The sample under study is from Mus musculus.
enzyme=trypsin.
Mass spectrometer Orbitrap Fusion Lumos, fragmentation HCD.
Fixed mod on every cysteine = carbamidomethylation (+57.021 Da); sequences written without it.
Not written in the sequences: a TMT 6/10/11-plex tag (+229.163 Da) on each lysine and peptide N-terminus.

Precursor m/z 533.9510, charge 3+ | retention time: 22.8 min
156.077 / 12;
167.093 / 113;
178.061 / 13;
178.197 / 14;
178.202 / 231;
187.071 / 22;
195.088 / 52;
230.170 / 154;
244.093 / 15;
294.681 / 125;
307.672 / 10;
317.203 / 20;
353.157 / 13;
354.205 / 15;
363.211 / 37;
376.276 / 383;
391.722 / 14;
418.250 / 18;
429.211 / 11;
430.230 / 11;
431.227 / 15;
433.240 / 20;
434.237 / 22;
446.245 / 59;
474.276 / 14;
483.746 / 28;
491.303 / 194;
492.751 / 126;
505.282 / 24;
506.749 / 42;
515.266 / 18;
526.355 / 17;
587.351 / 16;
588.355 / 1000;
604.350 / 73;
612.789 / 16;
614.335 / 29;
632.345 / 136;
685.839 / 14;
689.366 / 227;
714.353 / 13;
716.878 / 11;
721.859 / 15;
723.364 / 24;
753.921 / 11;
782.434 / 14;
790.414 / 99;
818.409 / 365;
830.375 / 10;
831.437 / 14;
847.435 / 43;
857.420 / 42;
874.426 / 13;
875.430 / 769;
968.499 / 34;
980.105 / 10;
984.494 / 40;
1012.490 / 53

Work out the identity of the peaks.
376.276 [y1 +K], 491.303 [y2 +D], 588.355 [y3 +P], 294.681 [y3^2], 363.211 [y4^2 +H], 782.434 [y5 +G], 391.722 [y5^2], 968.499 [y7 +GE], 317.203 [b1 +S], 446.245 [b2 +E], 632.345 [b4 +SV], 689.366 [b5 +G], 818.409 [b6 +E], 875.430 [b7 +G], 1012.490 [b8 +H], 506.749 [b8^2], 612.789 [b10^2 +PD], 474.276 [y2-NH3], 354.205 [y4-H2O^2], 515.266 [b3-H2O], 614.335 [b4-H2O], 857.420 [b7-H2O], 418.250 [a2], 505.282 [a3], 604.350 [a4], 790.414 [a6], 847.435 [a7], 984.494 [a8], 167.093 [int. GH-CO], 187.071 [int. GE], 195.088 [int. GH], 244.093 [int. GEG], 230.170 [cleaved tag]

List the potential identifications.
1) SESVGEGHPDK [99%]